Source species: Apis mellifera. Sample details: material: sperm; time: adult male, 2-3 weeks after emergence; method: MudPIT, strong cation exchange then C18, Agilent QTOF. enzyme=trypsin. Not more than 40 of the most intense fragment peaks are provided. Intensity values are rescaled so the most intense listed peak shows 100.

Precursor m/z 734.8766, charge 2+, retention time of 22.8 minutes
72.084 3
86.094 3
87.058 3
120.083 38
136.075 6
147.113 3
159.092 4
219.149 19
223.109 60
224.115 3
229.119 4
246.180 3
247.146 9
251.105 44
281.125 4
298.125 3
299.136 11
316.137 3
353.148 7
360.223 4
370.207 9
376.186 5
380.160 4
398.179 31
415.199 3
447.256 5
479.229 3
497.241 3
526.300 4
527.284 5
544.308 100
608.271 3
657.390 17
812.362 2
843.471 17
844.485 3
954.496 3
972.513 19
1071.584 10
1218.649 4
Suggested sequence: SYFVEWIPSNVK
Assignment confidence: 99%
Calculated monoisotopic mass: 1467.7398 Da; Precursor mass error: -0.8 ppm; Bond coverage: 10 of 11; Neutral mass: 1467.739 Da
Identified fragments: y1 (147.113), y2 (246.180), y3 (360.223), y4 (447.256), y5 (544.308), y6 (657.390), y7 (843.471), y8 (972.513), y9 (1071.584), y10 (1218.649), b2 (251.105), b4 (497.241), b6 (812.362), y5-H2O (526.300), y5-NH3 (527.284), y8-H2O (954.496), b3-H2O (380.160), b4-H2O (479.229), b5-H2O (608.271), a2 (223.109), internal FV-CO (219.149), internal VE (229.119), internal FV (247.146), internal PSN-H2O (281.125), internal PSN (299.136), internal FVE (376.186), internal VEW (415.199), L/I immonium (86.094), N immonium (87.058), F immonium (120.083), Y immonium (136.075), W immonium (159.092), a2 M+1 (224.115), y7 M+1 (844.485)